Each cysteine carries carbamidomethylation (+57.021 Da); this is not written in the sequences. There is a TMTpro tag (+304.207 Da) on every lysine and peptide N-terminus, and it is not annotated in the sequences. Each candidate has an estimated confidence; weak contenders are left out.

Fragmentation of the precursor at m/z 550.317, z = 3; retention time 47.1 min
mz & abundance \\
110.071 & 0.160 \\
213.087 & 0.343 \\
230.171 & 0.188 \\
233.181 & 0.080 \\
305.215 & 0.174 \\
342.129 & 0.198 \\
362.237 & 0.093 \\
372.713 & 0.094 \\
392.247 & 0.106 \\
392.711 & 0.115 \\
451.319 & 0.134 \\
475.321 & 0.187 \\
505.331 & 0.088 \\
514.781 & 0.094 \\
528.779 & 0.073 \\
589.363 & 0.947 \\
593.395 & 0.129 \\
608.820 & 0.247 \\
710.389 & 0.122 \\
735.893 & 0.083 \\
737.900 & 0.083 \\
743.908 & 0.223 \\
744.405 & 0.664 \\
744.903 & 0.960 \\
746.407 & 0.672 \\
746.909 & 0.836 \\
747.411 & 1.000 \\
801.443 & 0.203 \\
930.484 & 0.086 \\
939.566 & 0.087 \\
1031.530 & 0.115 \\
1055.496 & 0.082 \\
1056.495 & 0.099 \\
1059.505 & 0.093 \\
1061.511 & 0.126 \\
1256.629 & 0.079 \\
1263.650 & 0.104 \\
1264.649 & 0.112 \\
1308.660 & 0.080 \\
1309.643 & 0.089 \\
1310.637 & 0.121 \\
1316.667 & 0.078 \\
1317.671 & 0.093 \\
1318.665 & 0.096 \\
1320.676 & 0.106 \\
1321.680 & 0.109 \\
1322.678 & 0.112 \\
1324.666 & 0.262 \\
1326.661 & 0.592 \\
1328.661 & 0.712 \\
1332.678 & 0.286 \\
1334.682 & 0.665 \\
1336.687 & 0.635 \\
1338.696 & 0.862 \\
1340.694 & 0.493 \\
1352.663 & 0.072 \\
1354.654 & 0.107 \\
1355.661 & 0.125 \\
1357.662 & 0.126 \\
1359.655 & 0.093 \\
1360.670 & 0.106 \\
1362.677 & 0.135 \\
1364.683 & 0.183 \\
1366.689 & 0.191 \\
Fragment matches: y1 = 451.32; y3 = 593.40; y4++ = 372.71; y7 = 1031.53; b1 = 392.25; b2 = 505.33; whole tag = 305.22
Shortlist: {"SLLSAEEAAK + a sodium ion in place of a proton (+21.982 Da) (site open)": 0.40, "another sequence or form": 0.60}
Measured neutral mass: 1647.929 Da

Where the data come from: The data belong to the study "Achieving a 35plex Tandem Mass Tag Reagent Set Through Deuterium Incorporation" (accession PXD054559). Species sampled: Homo sapiens. Experimental condition: material: cells. Digest: trypsin. Fragmentation by HCD.